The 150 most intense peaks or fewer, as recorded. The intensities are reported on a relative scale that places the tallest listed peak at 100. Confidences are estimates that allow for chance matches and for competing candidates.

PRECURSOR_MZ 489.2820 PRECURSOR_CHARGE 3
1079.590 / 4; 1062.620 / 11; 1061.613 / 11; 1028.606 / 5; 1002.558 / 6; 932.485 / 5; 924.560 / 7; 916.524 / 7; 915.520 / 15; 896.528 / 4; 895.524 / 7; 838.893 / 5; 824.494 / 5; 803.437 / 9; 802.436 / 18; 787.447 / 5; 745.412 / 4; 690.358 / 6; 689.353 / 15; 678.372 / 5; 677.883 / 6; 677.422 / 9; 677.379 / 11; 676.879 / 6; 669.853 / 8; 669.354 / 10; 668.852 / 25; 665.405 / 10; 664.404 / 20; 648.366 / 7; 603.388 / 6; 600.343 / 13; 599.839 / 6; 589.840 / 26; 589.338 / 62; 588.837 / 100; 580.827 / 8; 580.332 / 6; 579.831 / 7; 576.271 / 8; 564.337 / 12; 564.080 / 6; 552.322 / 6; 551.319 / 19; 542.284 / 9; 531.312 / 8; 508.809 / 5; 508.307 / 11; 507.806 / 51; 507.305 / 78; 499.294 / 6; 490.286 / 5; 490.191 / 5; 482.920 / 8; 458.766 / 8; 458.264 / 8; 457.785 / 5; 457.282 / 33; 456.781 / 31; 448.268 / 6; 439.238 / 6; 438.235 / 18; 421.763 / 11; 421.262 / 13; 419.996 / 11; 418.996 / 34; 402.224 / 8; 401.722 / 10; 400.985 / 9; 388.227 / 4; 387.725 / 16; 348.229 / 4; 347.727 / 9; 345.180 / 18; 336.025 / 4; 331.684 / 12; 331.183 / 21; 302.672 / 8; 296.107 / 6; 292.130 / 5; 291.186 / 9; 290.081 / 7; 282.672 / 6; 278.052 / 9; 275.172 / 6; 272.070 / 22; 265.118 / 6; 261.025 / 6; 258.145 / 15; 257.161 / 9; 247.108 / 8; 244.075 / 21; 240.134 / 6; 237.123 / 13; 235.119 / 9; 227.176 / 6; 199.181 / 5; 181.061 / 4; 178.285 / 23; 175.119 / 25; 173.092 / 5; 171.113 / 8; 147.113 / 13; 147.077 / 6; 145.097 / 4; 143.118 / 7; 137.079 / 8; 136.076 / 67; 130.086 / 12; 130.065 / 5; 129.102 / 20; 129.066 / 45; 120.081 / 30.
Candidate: LGPHHFLLLYQK, 99%
Modified residues: none
Monoisotopic mass: 1464.8242 Da
Explained intensity: 31%
Backbone bonds with an ion: 11 of 11
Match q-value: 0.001
Source protein: Phosphatidylinositol 4,5-bisphosphate 3-kinase catalytic subunit gamma isoform (PIK3CG, P48736)
Taxon: Homo sapiens
Neutral mass: 1464.824 Da
Order not shown by the fragments: none
Matched peaks: 120.081 = imm. F; 129.102 = y1-H2O; 130.086 = y1-NH3; 136.076 = imm. Y; 137.079 = imm. Y iso1; 143.118 = a2; 147.113 = y1; 171.113 = b2; 257.161 = y2-H2O; 258.145 = y2-NH3; 275.172 = y2; 345.180 = b6++; 401.722 = b7++; 402.224 = b7++ iso1; 438.235 = y3; 439.238 = y3 iso1; 458.264 = b8++; 458.766 = b8++ iso1; 531.312 = y8++; 542.284 = b5; 551.319 = y4; 552.322 = y4 iso1; 599.839 = y9++; 648.366 = y10++; 664.404 = y5; 665.405 = y5 iso1; 676.879 = y11++; 689.353 = b6; 690.358 = b6 iso1; 745.412 = int PHHFLL; 802.436 = b7; 803.437 = b7 iso1; 915.520 = b8; 916.524 = b8 iso1; 924.560 = y7; 1028.606 = b9; 1061.613 = y8; 1062.620 = y8 iso1

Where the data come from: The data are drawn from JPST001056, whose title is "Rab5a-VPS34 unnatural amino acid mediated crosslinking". The analysed material came from Homo sapiens. The sample: material: SDS-PAGE gel band of crosslinked product (~126 kDa); treatment: crosslinking with Rab5a(Q79L)-GTP carrying BrCO6K at position 84; crosslinking partner: VPS34 alone. Peptides were generated by digestion with trypsin. The instrument was Orbitrap Fusion Lumos.